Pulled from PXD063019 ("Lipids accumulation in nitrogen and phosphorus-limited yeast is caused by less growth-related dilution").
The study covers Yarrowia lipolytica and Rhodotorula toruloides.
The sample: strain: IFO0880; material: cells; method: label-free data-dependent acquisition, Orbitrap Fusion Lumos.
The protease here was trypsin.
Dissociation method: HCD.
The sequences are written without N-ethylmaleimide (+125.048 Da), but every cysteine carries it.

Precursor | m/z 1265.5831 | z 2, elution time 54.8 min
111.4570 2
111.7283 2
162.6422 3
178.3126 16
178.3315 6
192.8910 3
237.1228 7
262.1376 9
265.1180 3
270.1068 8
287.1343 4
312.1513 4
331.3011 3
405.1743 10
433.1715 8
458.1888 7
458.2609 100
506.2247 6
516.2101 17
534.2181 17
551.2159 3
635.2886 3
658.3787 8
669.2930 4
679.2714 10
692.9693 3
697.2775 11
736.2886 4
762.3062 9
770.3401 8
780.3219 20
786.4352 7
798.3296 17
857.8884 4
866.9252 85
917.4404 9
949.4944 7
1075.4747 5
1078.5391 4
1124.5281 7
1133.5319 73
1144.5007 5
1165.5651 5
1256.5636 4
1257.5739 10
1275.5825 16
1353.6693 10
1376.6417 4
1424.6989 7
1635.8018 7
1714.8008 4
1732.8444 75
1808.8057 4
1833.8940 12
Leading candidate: TYPDGYTPPNASTSEYQSIPVDK - confident
PTMs: none
Chemical formula: C112H164N26O41
Error: -1.2 ppm
Intensity explained: 81%
Bonds covered: 14 of 22
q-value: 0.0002
Assigned peaks: 262.1376 -> y2, 458.2609 -> y4, 658.3787 -> y6, 786.4352 -> y7, 949.4944 -> y8, 1078.5391 -> y9, 1165.5651 -> y10, 1353.6693 -> y12, 1424.6989 -> y13, 1635.8018 -> y15, 1732.8444 -> y16, 866.9252 -> y16^2+, 1833.8940 -> y17, 917.4404 -> y17^2+, 1133.5319 -> y21^2+, 265.1180 -> b2, 534.2181 -> b5, 697.2775 -> b6, 798.3296 -> b7, 1714.8008 -> y16-H2O, 1124.5281 -> y21-H2O^2+, 516.2101 -> b5-H2O, 679.2714 -> b6-H2O, 780.3219 -> b7-H2O, 237.1228 -> a2, 506.2247 -> a5, 770.3401 -> a7, 1256.5636 -> precursor-H2O^2+, 270.1068 -> int PDG, 433.1715 -> int YPDG